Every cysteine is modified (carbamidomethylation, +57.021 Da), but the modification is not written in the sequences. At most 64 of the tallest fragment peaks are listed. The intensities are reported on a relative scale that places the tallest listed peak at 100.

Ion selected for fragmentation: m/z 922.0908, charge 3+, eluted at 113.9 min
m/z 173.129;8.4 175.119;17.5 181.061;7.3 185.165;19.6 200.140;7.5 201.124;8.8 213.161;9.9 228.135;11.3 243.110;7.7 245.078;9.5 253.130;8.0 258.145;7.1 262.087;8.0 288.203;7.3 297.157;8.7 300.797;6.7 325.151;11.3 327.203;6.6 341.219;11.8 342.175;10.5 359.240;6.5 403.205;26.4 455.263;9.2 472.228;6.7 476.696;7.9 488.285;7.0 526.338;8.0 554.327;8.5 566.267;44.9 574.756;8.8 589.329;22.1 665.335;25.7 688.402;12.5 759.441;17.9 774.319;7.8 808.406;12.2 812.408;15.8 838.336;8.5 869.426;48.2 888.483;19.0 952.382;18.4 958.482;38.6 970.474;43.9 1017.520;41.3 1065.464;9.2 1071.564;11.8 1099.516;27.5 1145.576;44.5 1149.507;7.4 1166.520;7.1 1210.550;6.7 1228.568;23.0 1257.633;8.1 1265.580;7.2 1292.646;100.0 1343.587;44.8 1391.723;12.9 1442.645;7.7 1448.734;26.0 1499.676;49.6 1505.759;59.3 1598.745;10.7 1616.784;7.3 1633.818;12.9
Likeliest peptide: NM(ox)KDEGFNITVGVDEETGFVYGGNR (99%)
Modified residues: oxidation on M2; Elemental formula: C118H178N32O43S; Calculated mass: 2763.2446 Da; Intensity explained: 45%; Cleavages seen: 17 of 24; Taxon: Rattus norvegicus; Measured neutral mass: 2763.251 Da; Stretches of unproven order: N1-M2, K3-F7, G22-N24
Interpreted peaks:
m/z 173.129;8.4(int TV-CO) 175.119;17.5(y1+) 181.061;7.3(unknown) 185.165;19.6(unknown) 200.140;7.5(int NI-CO) 201.124;8.8(int TV) 213.161;9.9(unknown) 228.135;11.3(int NI) 243.110;7.7(unknown) 245.078;9.5(int DE) 253.130;8.0(unknown) 258.145;7.1(int TVG) 262.087;8.0(b2+) 288.203;7.3(unknown) 297.157;8.7(unknown) 300.797;6.7(unknown) 325.151;11.3(unknown) 327.203;6.6(unknown) 341.219;11.8(unknown) 342.175;10.5(unknown) 359.240;6.5(unknown) 403.205;26.4(y4+) 455.263;9.2(unknown) 472.228;6.7(unknown) 476.696;7.9(b8++) 488.285;7.0(unknown) 526.338;8.0(unknown) 554.327;8.5(unknown) 566.267;44.9(y5+) 574.756;8.8(b10-H2O++) 589.329;22.1(unknown) 665.335;25.7(y6+) 688.402;12.5(unknown) 759.441;17.9(unknown) 774.319;7.8(unknown) 808.406;12.2(unknown) 812.408;15.8(y7+) 838.336;8.5(b7+) 869.426;48.2(y8+) 888.483;19.0(unknown) 952.382;18.4(b8+) 958.482;38.6(unknown) 970.474;43.9(y9+) 1017.520;41.3(unknown) 1065.464;9.2(b9+) 1071.564;11.8(unknown) 1099.516;27.5(y10+) 1145.576;44.5(unknown) 1149.507;7.4(unknown) 1166.520;7.1(b10+) 1210.550;6.7(y11-H2O+) 1228.568;23.0(y11+) 1257.633;8.1(unknown) 1265.580;7.2(b11+) 1292.646;100.0(unknown) 1343.587;44.8(y12+) 1391.723;12.9(unknown) 1442.645;7.7(y13+) 1448.734;26.0(unknown) 1499.676;49.6(y14+) 1505.759;59.3(unknown) 1598.745;10.7(y15+) 1616.784;7.3(unknown) 1633.818;12.9(unknown)

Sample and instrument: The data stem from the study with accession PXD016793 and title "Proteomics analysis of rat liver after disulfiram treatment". The analysed material came from Rattus norvegicus. The sample: strain: Sprague-Dawley; material: liver; treatment: disulfiram; dose: 100 mg/kg body weight; medium: standard diet; time: 12 weeks. The proteins had been digested by trypsin. The measurements used Q Exactive as the mass spectrometer and HCD for fragmentation.